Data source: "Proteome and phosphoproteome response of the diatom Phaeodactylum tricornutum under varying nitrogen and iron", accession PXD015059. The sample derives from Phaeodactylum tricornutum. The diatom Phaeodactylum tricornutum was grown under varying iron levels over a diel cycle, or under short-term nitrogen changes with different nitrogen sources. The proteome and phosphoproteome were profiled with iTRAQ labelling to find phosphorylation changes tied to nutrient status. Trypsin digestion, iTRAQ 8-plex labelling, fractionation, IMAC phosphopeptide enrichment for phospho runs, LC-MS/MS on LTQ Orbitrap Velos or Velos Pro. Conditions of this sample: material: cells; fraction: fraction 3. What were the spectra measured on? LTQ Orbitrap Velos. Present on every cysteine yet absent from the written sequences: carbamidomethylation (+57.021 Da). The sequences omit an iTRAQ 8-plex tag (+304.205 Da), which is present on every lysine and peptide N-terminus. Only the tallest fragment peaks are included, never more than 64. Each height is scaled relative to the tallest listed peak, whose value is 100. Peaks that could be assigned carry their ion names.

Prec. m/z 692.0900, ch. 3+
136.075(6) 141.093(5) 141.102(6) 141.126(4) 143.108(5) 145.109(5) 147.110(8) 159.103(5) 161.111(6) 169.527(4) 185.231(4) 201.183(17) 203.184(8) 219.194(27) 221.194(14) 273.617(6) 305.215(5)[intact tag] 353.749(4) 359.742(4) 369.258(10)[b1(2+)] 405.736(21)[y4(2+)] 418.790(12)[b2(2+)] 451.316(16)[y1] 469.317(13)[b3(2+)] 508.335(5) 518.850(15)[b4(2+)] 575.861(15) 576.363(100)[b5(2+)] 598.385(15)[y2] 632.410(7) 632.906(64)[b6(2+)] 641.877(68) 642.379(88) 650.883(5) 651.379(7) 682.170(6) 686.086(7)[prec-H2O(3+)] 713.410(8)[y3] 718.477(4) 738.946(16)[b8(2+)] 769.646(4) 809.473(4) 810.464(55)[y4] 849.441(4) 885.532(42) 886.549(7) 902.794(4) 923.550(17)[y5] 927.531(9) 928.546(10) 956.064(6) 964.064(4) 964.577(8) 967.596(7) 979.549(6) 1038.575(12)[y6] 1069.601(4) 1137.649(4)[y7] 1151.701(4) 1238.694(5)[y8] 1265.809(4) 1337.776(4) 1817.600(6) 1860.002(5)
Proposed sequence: KVTVDLPDFK
Probability: 0.99
Mods: only the fixed ones | Elemental formula: C75[13C]21H160N21[15N]3O25 | Mass error: -5.8 ppm | Intensity explained: 45% | Bonds covered: 9 of 9 | Order not shown by the fragments: none